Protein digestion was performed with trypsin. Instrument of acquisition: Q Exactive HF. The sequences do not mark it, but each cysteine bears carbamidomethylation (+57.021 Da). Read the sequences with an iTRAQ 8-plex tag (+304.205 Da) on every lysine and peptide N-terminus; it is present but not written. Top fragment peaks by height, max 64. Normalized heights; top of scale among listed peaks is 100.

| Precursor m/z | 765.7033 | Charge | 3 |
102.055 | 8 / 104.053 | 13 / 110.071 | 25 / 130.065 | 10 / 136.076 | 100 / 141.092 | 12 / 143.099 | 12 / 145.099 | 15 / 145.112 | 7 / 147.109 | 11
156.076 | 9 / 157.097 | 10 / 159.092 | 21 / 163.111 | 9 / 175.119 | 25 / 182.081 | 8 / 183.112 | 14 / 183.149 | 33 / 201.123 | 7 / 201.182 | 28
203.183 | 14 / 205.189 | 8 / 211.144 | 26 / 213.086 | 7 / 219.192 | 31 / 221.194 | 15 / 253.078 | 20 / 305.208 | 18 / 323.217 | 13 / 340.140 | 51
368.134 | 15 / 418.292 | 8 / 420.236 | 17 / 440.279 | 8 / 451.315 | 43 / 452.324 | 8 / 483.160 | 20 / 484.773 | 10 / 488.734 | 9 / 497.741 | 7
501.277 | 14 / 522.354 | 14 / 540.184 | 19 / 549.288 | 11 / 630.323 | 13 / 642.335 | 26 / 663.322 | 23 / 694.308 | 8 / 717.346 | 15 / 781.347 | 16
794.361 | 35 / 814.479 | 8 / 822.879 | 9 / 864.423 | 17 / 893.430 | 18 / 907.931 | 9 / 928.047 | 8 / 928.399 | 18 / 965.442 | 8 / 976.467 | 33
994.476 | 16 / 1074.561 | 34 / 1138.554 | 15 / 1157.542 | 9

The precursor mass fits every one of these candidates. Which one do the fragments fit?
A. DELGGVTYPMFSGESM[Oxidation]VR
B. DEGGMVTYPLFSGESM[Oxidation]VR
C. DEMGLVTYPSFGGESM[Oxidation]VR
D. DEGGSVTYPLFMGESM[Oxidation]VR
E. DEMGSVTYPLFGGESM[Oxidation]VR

DEGGMVTYPLFSGESM[Oxidation]VR, listed as B. In terms of matched b and y ions, the counts are 5 for A, 11 for B, 4 for C, 5 for D and 4 for E.

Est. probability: 99%
What each peak is:
- immonium Y, 136.076
- b5, 794.361
- b7-H2O, 976.467
- y1, 175.119
- b4, 663.322
- b6, 893.430
- y8-CH4SO, 864.423
- b1, 420.236
- b7, 994.476
- y7, 781.347
- y10, 1138.554
- y7-CH4SO, 717.346
- immonium M, 104.053
- b2, 549.288
- b8, 1157.542
- immonium E, 102.055
- y6, 694.308